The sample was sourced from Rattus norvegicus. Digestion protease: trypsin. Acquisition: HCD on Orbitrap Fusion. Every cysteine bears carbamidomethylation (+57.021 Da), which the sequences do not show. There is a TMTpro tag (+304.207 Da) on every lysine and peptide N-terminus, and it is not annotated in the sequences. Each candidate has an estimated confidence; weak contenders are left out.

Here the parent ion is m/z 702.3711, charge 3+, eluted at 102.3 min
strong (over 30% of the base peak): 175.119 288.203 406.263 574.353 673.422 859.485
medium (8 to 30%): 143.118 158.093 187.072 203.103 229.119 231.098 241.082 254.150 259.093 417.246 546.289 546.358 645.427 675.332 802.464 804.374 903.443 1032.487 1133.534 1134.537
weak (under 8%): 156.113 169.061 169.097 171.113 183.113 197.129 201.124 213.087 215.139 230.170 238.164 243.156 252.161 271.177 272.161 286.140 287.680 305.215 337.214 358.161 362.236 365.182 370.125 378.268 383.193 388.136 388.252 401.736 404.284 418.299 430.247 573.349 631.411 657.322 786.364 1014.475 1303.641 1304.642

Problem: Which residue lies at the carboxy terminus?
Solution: R, that is, arginine.

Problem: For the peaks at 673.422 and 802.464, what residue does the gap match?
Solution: Between the peaks lies a gap of 129.042, matching glutamate (E), for which the residue mass is 129.043.

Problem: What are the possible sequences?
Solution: TPAVEGLTEVEEEELR
ID confidence: very high

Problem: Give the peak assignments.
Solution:
175.119,y1+
288.203,y2+
417.246,y3+
546.289,y4+
675.332,y5+
804.374,y6+
903.443,y7+
1032.487,y8+
1133.534,y9+
1303.641,y11+
406.263,b1+
574.353,b3+
673.422,b4+
802.464,b5+
859.485,b6+
158.093,y1-NH3+
271.177,y2-NH3+
657.322,y5-H2O+
786.364,y6-H2O+
1014.475,y8-H2O+
378.268,a1+
546.358,a3+
645.427,a4+
143.118,AV-CO internal
169.061,EG-H2O internal
169.097,PA internal
171.113,AV internal
187.072,EG internal
197.129,LT-H2O internal
201.124,VE-CO internal
203.103,TE-CO internal
213.087,TE-H2O internal
215.139,LT internal
229.119,VE internal
231.098,TE internal
241.082,EE-H2O internal
254.150,GLT-H2O internal
259.093,EE internal
272.161,GLT internal
286.140,VEG internal
358.161,EVE internal
370.125,EEE-H2O internal
388.136,EEE internal
305.215,cleaved tag
1134.537,y9+ M+1

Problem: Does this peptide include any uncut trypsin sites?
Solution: None were missed.

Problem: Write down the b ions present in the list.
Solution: b1, b3, b4, b5 and b6.

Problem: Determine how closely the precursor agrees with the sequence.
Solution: Calculated m/z: 702.3693; error: +2.6 ppm.

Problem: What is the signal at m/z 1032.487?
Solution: The peak at m/z 1032.487 is the ion y8+, which here means the last 8 residues (EVEEEELR), charge 1+.